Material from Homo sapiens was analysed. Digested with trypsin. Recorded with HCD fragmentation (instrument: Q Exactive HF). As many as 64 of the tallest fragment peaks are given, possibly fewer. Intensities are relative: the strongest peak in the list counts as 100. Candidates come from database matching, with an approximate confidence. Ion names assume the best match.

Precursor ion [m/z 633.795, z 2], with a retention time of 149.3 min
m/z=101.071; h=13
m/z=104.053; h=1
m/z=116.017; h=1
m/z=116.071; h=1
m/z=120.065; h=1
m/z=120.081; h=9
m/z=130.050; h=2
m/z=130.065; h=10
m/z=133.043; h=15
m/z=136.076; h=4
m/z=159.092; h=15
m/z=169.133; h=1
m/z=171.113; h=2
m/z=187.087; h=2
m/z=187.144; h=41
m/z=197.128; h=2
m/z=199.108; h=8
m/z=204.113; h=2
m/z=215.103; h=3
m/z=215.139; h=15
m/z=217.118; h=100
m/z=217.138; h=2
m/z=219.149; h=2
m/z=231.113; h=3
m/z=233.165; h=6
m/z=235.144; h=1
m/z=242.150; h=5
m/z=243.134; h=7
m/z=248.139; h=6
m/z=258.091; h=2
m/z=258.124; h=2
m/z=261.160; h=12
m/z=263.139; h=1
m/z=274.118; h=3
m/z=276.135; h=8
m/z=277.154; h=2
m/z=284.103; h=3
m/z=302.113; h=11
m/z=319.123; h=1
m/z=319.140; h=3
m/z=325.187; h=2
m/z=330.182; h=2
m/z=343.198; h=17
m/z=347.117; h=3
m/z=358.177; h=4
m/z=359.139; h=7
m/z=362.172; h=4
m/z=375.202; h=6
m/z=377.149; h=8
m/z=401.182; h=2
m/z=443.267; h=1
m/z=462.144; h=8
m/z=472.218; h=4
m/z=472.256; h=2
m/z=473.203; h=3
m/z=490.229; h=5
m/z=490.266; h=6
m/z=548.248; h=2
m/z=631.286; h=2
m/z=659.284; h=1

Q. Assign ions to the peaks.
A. y1 +T 120.065, y2 +P 217.118, y3 +C[+57.0215] 377.149, b2 +TI 215.139, b3 +Q 343.198, b4 +F 490.266, y2-H2O 199.108, y3-H2O 359.139, b2-H2O 197.128, b3-H2O 325.187, b4-H2O 472.256, a2 187.144, int. VD 215.103, int. IQ 242.150, int. QF-CO 248.139, int. C[+57.0215]P 258.091, int. DW-CO 274.118, int. QF 276.135, int. DW 302.113, int. WC[+57.0215]-CO 319.123, int. WC[+57.0215] 347.117, int. FVD 362.172, int. QFV 375.202, int. VDW 401.182, int. DWC[+57.0215] 462.144, int. QFVD 490.229, int. FVDW 548.248, imm(Q) 101.071, imm(F) 120.081, imm(C(cam)) 133.043, imm(W) 159.092

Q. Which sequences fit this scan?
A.
1. TIQFVDWC[+57.0215]PT	near certain